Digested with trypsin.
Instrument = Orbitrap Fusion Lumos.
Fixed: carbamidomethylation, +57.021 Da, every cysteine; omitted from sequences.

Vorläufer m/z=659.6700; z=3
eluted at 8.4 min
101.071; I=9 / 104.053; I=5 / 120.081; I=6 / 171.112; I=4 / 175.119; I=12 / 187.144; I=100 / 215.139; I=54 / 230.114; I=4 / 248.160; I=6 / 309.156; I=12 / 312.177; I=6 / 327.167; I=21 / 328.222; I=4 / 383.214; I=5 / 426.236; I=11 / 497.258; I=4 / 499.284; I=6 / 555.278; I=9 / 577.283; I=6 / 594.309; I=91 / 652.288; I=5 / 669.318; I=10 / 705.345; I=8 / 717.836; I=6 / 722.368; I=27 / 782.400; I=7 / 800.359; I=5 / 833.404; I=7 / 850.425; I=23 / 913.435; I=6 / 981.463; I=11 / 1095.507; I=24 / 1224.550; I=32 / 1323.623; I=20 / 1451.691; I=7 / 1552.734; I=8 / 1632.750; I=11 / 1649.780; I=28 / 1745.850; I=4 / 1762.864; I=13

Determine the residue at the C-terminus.
It is arginine (R).

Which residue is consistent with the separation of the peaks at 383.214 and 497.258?
The peaks are 114.044 apart, matching asparagine (N) with residue mass 114.043.

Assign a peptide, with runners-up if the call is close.
TILPTQVENMQQPNAHR, 0.99

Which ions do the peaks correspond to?
187.144: a2; 594.309: y5; 215.139: b2; 1224.550: y10; 1649.780: y14; 722.368: y6; 1095.507: y9; 850.425: y7; 327.167: internal PTQ; 1323.623: y11; 1762.864: y15; 309.156: internal PTQ-H2O; 175.119: y1; 1632.750: y14-NH3; 981.463: y8; 426.236: internal PTQV; 669.318: internal PTQVEN; 555.278: internal PTQVE; 101.071: immonium Q; 1552.734: y13; 705.345: y6-NH3; 1451.691: y12; 833.404: y7-NH3; 577.283: y5-NH3; 312.177: y2; 717.836: y12-NH3++; 383.214: y3; 104.053: immonium M; 230.114: internal TQ; 497.258: y4; 328.222: b3; 1745.850: y15-NH3

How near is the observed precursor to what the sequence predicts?
By calculation the m/z is 659.6705, which means an error of -0.8 ppm.